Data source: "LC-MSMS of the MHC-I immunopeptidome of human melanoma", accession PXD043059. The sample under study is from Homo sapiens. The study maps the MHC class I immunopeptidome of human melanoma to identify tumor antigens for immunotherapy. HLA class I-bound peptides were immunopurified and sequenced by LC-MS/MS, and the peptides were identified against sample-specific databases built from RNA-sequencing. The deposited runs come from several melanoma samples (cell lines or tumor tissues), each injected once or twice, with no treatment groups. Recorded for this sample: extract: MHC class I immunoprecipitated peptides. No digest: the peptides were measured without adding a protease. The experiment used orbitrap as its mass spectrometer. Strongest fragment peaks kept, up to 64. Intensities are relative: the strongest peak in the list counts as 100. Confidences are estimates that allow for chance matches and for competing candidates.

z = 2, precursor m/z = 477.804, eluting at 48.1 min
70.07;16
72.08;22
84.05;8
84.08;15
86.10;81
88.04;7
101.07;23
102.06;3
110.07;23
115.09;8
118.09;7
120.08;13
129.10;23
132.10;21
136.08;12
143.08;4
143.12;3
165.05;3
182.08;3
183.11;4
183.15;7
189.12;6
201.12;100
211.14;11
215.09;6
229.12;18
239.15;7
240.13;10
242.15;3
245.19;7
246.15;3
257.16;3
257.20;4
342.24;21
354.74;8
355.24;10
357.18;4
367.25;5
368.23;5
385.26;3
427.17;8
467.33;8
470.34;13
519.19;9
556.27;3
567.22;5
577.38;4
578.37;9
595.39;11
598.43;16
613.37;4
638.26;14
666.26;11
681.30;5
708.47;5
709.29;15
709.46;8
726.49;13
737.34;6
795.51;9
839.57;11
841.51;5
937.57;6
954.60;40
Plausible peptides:
1) DLQKKPLL [99%]
Intensity explained: 61%
Bonds covered: 7 of 7
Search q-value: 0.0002
Source protein: Prolyl endopeptidase-like (PREPL, Q4J6C6)
Residues: 468-475
Species: Homo sapiens
Observed mass: 953.593 Da
Order not shown by the fragments: none
Labelled peaks:
70.07;16 "imm P"
72.08;22 "none"
84.05;8 "imm Q-NH3"
84.08;15 "imm K-NH3"
86.10;81 "imm L/I"
88.04;7 "a1"
101.07;23 "imm Q"
102.06;3 "none"
110.07;23 "none"
115.09;8 "none"
118.09;7 "none"
120.08;13 "none"
129.10;23 "none"
132.10;21 "y1"
136.08;12 "none"
143.08;4 "none"
143.12;3 "none"
165.05;3 "none"
182.08;3 "none"
183.11;4 "none"
183.15;7 "int. PL-CO"
189.12;6 "none"
201.12;100 "a2"
211.14;11 "int. PL"
215.09;6 "none"
229.12;18 "b2"
239.15;7 "none"
240.13;10 "none"
242.15;3 "int. LQ"
245.19;7 "y2"
246.15;3 "none"
257.16;3 "int. QK"
257.20;4 "int. KK"
342.24;21 "y3"
354.74;8 "none"
355.24;10 "y6-NH3²⁺"
357.18;4 "b3"
367.25;5 "none"
368.23;5 "none"
385.26;3 "int. QKK"
427.17;8 "none"
467.33;8 "int. KKPL"
470.34;13 "y4"
519.19;9 "none"
556.27;3 "none"
567.22;5 "none"
577.38;4 "none"
578.37;9 "none"
595.39;11 "none"
598.43;16 "y5"
613.37;4 "b5"
638.26;14 "none"
666.26;11 "none"
681.30;5 "none"
708.47;5 "none"
709.29;15 "none"
709.46;8 "y6-NH3"
726.49;13 "y6"
737.34;6 "none"
795.51;9 "none"
839.57;11 "y7"
841.51;5 "none"
937.57;6 "none"
954.60;40 "precursor"